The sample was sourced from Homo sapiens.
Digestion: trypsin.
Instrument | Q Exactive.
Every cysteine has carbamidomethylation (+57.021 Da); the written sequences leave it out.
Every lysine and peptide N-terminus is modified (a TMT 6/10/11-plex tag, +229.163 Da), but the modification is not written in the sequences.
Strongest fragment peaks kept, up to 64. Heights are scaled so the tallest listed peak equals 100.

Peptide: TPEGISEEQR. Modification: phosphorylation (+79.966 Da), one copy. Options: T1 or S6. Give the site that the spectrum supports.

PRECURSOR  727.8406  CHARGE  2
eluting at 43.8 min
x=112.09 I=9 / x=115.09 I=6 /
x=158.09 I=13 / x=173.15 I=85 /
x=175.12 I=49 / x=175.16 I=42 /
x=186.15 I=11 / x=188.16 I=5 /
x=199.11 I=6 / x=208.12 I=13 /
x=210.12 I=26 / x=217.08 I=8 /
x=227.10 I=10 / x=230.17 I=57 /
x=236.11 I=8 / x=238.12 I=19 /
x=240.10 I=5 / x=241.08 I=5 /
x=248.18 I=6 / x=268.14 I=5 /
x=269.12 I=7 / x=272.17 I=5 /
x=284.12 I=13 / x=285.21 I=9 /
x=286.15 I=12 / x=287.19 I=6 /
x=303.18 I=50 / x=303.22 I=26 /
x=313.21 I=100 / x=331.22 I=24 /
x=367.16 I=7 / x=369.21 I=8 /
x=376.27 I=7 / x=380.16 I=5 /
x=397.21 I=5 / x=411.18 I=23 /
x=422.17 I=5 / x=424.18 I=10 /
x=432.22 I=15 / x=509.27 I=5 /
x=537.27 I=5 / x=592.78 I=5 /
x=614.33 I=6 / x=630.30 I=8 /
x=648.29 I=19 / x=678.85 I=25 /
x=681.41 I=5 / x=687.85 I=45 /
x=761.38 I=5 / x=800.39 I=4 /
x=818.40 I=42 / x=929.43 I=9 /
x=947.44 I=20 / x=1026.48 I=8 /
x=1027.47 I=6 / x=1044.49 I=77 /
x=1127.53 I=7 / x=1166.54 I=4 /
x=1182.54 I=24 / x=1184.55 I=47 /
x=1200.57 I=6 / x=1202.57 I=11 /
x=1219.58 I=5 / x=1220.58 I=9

Localization to T1 is in line with b1 at 411.18, y7 at 818.40 and y9 at 1044.49; localization to S6 is not. The site of modification is T1; the peptide is T[+79.9663]PEGISEEQR.

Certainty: secure, 99%
Peak identities: y1 175.12 | y2 303.18 | y3 432.22 | y5 648.29 | y6 761.38 | y7 818.40 | y8 947.44 | y9 1044.49 | b1 411.18 | y1-NH3 158.09 | y2-NH3 286.15 | y7-H2O 800.39 | y8-H2O 929.43 | y9-H2O 1026.48 | y9-NH3 1027.47 | precursor-H3PO4 2+ 678.85 | internal-PEG 284.12 | internal-PEGI 397.21 | R-NH3 immonium 112.09 | cleaved tag 230.17